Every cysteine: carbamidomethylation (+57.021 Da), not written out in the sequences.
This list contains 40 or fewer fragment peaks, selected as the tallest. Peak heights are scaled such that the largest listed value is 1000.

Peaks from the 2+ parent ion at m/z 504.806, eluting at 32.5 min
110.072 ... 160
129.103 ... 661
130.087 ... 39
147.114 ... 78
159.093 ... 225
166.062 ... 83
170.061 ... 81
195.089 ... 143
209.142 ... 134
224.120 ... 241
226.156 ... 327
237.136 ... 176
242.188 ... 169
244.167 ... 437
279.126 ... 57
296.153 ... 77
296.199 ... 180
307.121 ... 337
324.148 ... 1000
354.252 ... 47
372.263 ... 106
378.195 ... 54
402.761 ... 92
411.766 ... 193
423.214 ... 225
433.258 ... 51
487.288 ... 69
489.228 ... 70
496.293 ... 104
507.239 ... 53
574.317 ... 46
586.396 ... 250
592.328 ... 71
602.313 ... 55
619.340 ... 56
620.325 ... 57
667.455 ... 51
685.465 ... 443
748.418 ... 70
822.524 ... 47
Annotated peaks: 147.114 y1, 244.167 y2, 372.263 y3, 586.396 y5, 685.465 y6, 822.524 y7, 411.766 y7^2, 324.148 b2, 423.214 b3, 129.103 y1-H2O, 130.087 y1-NH3, 226.156 y2-H2O, 354.252 y3-H2O, 667.455 y6-H2O, 402.761 y7-H2O^2, 619.340 b5-H2O, 748.418 b6-NH3, 296.153 a2, 496.293 precursor-NH3^2, 209.142 internal HV-CO, 237.136 internal HV, 242.188 internal IK, 110.072 imm(H), 159.093 imm(W)
Candidate sequences:
1) WHVTIKPK (firm)
Modified residues: none | Calculated monoisotopic mass: 1007.5916 Da | Share of listed intensity explained: 76% | Backbone bonds with an ion: 6 of 7 | Protein match: Complement C2 (C2, P06681) | Protein positions: 480-487 | Organism: Homo sapiens | Measured neutral mass: 1007.597 Da | Order not shown by the fragments: T4-I5

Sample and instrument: Sample from Homo sapiens. Fragmentation type: HCD.